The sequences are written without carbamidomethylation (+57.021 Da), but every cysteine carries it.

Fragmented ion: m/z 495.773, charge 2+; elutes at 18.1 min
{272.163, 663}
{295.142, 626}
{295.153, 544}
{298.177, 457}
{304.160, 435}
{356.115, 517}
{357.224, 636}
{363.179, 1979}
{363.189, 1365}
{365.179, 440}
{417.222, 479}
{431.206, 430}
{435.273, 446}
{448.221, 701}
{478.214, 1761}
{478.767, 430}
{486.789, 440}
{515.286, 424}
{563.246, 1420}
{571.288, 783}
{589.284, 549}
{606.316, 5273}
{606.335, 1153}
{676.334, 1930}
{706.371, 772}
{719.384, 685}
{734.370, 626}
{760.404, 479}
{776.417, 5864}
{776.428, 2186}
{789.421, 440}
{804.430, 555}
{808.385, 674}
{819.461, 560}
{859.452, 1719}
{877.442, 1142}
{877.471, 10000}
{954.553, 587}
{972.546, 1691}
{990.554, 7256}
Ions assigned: 272.163 b3, 295.142 y5-NH3²⁺, 363.179 y3, 478.214 y4, 589.284 y5-NH3, 719.384 y6, 776.417 y7, 859.452 y8-H2O, 877.442 y8
Leading candidate: ITGIKDMGR 0.99
Modifications: none
Monoisotopic mass: 989.5328 Da
Intensity explained: 25%
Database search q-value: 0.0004
Observed mass: 989.531 Da
Order not fixed by the main ion series: I4-K5, M7-R9

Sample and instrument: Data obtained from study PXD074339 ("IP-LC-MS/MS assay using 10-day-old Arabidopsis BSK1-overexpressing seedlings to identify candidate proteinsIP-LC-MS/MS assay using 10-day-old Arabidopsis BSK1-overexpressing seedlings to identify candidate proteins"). Species: Arabidopsis thaliana. Sample details: material: seedlings; time: 10 days; extract: anti-GFP immunoprecipitation. Proteins were cut into peptides with trypsin. Fragmentation: CID; instrument: timsTOF Pro.